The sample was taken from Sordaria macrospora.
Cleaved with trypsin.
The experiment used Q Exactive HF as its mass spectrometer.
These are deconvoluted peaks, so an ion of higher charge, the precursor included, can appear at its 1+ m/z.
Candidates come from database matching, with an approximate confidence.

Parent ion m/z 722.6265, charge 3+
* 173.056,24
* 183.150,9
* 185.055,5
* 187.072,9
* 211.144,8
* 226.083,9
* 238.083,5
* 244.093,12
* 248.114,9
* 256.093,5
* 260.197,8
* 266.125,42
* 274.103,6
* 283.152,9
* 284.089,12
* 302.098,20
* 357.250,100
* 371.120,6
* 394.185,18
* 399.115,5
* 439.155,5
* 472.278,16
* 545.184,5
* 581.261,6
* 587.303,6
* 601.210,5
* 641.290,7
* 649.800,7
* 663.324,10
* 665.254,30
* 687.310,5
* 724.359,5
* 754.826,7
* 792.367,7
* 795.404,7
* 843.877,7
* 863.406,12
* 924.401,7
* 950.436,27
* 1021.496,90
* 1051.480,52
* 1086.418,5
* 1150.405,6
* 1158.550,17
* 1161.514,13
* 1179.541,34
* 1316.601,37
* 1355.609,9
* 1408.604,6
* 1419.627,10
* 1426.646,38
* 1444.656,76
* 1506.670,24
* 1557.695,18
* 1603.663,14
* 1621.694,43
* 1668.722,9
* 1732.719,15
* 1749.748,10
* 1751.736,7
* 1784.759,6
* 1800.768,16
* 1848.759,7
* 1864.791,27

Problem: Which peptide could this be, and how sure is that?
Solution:
* DGENEDSNM(ox)HPEAHDDPLK	0.99

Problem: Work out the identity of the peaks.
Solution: y(3) at 357.250, y(9) at 1021.496, y(14) at 1621.694, PEAHDD internal at 665.254, y(16) at 1864.791, b(2) at 173.056, y(13) at 1506.670, b(3) at 302.098, y(14)-CH4SO at 1557.695, y(10) at 1158.550, y(4) at 472.278, y(15)-H2O at 1732.719, b(3)-H2O at 284.089, EN internal at 244.093, y(12) at 1419.627, PL-CO internal at 183.150, GE internal at 187.072, EN-H2O internal at 226.083, y(2) at 260.197, PL internal at 211.144, y(7) at 795.404, y(5) at 587.303, a(3) at 274.103, AHDD internal at 439.155, b(5) at 545.184, y(6) at 724.359, b(4)-NH3 at 399.115

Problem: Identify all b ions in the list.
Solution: b2, b3 and b5.

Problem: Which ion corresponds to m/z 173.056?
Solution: You are looking at b(2) at m/z 173.056, which corresponds to the first 2 residues (DG), charge 1+.